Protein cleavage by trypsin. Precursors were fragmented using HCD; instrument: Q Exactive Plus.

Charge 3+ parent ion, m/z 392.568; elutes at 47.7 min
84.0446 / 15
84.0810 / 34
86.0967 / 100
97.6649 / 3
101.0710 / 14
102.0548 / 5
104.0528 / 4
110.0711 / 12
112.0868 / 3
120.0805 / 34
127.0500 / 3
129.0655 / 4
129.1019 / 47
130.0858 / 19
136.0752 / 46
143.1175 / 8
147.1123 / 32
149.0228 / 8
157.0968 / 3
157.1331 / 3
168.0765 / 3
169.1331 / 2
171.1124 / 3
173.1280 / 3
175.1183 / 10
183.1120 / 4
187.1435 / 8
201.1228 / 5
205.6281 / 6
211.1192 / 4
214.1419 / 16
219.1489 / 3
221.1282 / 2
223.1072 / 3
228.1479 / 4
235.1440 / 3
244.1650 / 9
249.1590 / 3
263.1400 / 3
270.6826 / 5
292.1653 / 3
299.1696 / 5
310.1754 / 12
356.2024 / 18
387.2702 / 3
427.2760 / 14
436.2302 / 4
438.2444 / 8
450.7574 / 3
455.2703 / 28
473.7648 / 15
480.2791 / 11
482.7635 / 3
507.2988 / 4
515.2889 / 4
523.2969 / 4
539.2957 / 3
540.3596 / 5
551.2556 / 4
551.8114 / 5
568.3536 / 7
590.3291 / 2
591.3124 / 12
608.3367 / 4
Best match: ARQVLQGLYK (confident)
Modified residues: none
Molecular formula: C53H90N16O14
Bonds covered: 6 of 9
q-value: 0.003
Precursor neutral mass: 1174.682 Da
Annotation:
- y1, 147.11
- y2, 310.18
- y4, 480.28
- y5, 608.34
- b3, 356.20
- b4, 455.27
- b5, 568.35
- b9++, 515.29
- y1-H2O, 129.10
- y1-NH3, 130.09
- y2-H2O, 292.17
- y5-NH3, 591.31
- b2-NH3, 211.12
- b4-NH3, 438.24
- a4, 427.28
- a5, 540.36
- internal GL-CO, 143.12
- internal GL, 171.11
- internal LQG, 299.17
- immonium Q-NH3, 84.04
- immonium K-NH3, 84.08
- immonium L/I, 86.10
- immonium Q, 101.07
- immonium R-NH3, 112.09
- immonium Y, 136.08